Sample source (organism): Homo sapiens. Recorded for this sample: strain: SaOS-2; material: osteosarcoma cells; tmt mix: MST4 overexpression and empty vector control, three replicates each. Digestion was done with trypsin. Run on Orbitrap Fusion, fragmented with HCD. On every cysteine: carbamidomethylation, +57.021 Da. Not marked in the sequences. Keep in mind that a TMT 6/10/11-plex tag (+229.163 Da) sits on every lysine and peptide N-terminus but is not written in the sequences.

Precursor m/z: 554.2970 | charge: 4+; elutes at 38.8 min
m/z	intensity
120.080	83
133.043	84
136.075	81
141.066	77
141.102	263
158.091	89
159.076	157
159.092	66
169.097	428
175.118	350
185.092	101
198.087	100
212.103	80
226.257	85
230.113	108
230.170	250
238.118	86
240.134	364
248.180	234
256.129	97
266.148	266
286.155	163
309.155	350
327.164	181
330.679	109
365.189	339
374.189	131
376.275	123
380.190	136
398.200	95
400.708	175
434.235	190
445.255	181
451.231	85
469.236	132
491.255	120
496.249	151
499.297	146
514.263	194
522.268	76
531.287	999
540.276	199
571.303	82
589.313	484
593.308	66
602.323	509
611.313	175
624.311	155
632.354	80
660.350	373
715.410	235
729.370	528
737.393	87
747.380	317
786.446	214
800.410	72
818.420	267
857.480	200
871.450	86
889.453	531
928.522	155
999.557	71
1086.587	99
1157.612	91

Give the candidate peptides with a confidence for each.
SGASGASAAPAASAAAALAPSATR [near certain]

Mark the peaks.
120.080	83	?
133.043	84	?
136.075	81	?
141.066	77	int. AS-H2O
141.102	263	int. AP-CO
158.091	89	y(1)-NH3
159.076	157	int. AS
159.092	66	?
169.097	428	int. AP
175.118	350	y(1)
185.092	101	int. PS
198.087	100	?
212.103	80	int. ASA-H2O
226.257	85	?
230.113	108	int. ASA
230.170	250	cleaved tag
238.118	86	int. APS-H2O
240.134	364	int. AAP
248.180	234	?
256.129	97	int. APS
266.148	266	y(5)^2+
286.155	163	?
309.155	350	?
327.164	181	int. SAAP
330.679	109	?
365.189	339	?
374.189	131	?
376.275	123	?
380.190	136	?
398.200	95	int. PAASA
400.708	175	?
434.235	190	y(4)
445.255	181	b(3)
451.231	85	?
469.236	132	int. PAASAA
491.255	120	?
496.249	151	?
499.297	146	?
514.263	194	y(5)-NH3
522.268	76	?
531.287	999	y(5)
540.276	199	?
571.303	82	b(5)-H2O
589.313	484	b(5)
593.308	66	?
602.323	509	y(6)
611.313	175	?
624.311	155	?
632.354	80	a(6)
660.350	373	b(6)
715.410	235	y(7)
729.370	528	b(7)-H2O
737.393	87	?
747.380	317	b(7)
786.446	214	y(8)
800.410	72	b(8)-H2O
818.420	267	b(8)
857.480	200	y(9)
871.450	86	b(9)-H2O
889.453	531	b(9)
928.522	155	y(10)
999.557	71	y(11)
1086.587	99	y(12)
1157.612	91	y(13)